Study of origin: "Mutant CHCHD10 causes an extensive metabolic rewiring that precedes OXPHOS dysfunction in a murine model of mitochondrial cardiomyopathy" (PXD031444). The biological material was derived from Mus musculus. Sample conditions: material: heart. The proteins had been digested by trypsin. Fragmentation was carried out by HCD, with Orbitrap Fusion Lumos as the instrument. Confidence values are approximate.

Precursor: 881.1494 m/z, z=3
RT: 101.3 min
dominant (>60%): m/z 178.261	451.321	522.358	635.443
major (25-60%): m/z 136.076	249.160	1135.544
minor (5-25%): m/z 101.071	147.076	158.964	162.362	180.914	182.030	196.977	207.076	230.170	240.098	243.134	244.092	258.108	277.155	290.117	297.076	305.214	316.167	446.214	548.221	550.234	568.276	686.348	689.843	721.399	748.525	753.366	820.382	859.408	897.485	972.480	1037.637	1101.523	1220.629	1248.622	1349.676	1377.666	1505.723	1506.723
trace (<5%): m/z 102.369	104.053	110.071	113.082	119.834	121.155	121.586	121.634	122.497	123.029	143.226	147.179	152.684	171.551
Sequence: YLEEERPFAIEQVTGMLLAK(tmtpro), 99%
Monoisotopic mass: 2640.4158 Da
Error: +4.0 ppm
Intensity explained: 66%
Cleavages seen: 11 of 19
Source protein: Heat shock 70 kDa protein 4L (Hspa4l, P48722)
Residues: 105-124
Organism: Mus musculus
Order not fixed by the main ion series: Y1-L2, E3-R6, P7-A9, T14-M16
What each peak is: Imm-Q (101.071) | Imm-M (104.053) | Imm-Y (136.076) | int(EQ-H2O) (240.098) | int(LE) (243.134) | a2 (249.160) | int(EQ) (258.108) | b2 (277.155) | int(TGM) (290.117) | cleaved tag (305.214) | int(PFA) (316.167) | y1 (451.321) | y2 (522.358) | b9++ (568.276) | y3 (635.443) | int(PFAIEQ) (686.348) | y4 (748.525) | b12++ (753.366) | b6 (820.382) | y7 (1037.637) | b9 (1135.544) | a10 (1220.629) | b10 (1248.622) | a11 (1349.676) | b11 (1377.666) | b12 (1505.723) | b12 isotope (1506.723)